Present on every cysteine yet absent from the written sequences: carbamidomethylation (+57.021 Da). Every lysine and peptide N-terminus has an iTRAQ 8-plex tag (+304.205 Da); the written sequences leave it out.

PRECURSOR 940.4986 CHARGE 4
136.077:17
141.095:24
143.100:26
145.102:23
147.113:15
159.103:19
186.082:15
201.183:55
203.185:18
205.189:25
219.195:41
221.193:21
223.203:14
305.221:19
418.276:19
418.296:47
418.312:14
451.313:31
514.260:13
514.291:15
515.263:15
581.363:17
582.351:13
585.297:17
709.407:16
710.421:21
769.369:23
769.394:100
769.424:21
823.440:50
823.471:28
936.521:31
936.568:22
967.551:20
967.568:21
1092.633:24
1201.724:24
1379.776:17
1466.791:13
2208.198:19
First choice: IYQNIQDGSLDLNAAESGVQHKPSAPQGGR (confidence 60%)
Marked peaks:
ion	m/z
y8	769.39
y11	1466.79
y19	2208.20
b1	418.30
b2	581.36
b3	709.41
b4	823.47
immonium Y	136.08

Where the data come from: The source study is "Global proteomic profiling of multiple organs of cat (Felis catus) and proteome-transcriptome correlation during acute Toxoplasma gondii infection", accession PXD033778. Taxonomy: Felis catus. Recorded for this sample: time: 7 days post-infection. Proteolysis: trypsin. The mass spectrometer used for acquisition was TripleTOF 5600.